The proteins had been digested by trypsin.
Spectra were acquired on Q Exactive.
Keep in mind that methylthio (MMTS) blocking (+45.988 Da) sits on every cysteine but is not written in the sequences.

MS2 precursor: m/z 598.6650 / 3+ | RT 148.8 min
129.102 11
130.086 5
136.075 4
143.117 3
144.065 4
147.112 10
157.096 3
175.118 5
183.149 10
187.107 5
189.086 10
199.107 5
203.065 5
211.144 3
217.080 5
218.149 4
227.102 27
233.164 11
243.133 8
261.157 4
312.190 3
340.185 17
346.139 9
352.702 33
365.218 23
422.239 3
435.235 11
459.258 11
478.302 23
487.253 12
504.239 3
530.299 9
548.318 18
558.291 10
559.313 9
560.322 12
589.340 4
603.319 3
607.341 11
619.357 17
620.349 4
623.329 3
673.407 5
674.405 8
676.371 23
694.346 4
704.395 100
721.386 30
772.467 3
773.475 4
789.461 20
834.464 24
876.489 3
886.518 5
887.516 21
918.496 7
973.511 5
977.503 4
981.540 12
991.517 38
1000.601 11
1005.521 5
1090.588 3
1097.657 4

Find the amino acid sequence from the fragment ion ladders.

A precursor at m/z 598.6650 with charge 3+ means a neutral mass of 1792.973 Da.

y-ion ladder, read starting at the C-terminus, from H2O plus a proton (19.018):
y1 147.112: +128.094 = K
y2 218.149: +71.037 = A
y3 365.218: +147.069 = F
y4 478.302: +113.084 = L/I
y5 607.341: +129.039 = E
y6 704.395: +97.054 = P
y8 918.496: +214.101 = a gap (could be D + V, in either order)
y9 1005.521: +87.025 = S
From the last y ion to the intact peptide (MH+): 788.46 = a gap, left open

Stepping through the b ions from the N-terminus, beginning from a proton (1.007):
b? 435.235: +434.228 = a gap, left open
b? 548.318: +113.083 = L/I
b? 619.357: +71.039 = A
b? 676.371: +57.014 = G
b? 789.461: +113.090 = L/I
b? 876.489: +87.028 = S
b? 991.517: +115.028 = D
b? 1090.588: +99.071 = V

From these steps alone: [gap 434.228]LAGLSDVPELFAK. Mass does not tell L from I, so L stands for either.

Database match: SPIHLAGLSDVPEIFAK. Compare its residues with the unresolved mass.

SPIH weighs 434.228, for the gap of 434.228.
The whole peptide comes to 1792.972 Da, against 1792.973 measured.

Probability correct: 99%
Ions assigned: 147.11 [y1 +K], 218.15 [y2 +A], 365.22 [y3 +F], 478.30 [y4 +I], 607.34 [y5 +E], 704.40 [y6 +P], 352.70 [y6^2+], 918.50 [y8 +DV], 1005.52 [y9 +S], 435.24 [b4], 548.32 [b5 +L], 619.36 [b6 +A], 676.37 [b7 +G], 789.46 [b8 +L], 876.49 [b9 +S], 991.52 [b10 +D], 1090.59 [b11 +V], 129.10 [y1-H2O], 130.09 [y1-NH3], 589.34 [y5-H2O], 973.51 [b10-H2O], 487.25 [b10-H2O^2+], 157.10 [a2], 183.15 [int(PI-CO)], 199.11 [int(PE-CO)], 203.07 [int(SD)], 211.14 [int(PI)], 227.10 [int(PE)], 233.16 [int(IF-CO)], 243.13 [int(EI)], 261.16 [int(IF)], 340.19 [int(PEI)], 558.29 [int(PEIFA)]